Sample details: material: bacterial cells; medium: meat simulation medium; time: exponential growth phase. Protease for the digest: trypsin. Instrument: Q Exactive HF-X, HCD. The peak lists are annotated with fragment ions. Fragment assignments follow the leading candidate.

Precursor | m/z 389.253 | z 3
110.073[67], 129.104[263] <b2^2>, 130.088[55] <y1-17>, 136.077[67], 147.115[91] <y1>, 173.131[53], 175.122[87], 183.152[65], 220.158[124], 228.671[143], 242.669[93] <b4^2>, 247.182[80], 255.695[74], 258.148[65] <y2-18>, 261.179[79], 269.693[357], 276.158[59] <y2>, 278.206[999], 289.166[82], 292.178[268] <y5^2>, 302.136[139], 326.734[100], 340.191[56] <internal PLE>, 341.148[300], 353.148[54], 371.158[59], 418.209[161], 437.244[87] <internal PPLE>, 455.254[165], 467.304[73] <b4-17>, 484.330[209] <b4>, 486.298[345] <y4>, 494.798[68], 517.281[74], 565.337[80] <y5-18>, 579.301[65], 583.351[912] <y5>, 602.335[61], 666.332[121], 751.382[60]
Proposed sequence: KKQVVPPLEK (99%)
Chemical formula: C54H96N14O14
Calculated mass: 1164.7230 Da
Intensity explained: 42%
Backbone bonds with an ion: 6 of 9
Neutral mass: 1164.737 Da
Order not shown by the fragments: Q3-V4, P7-L8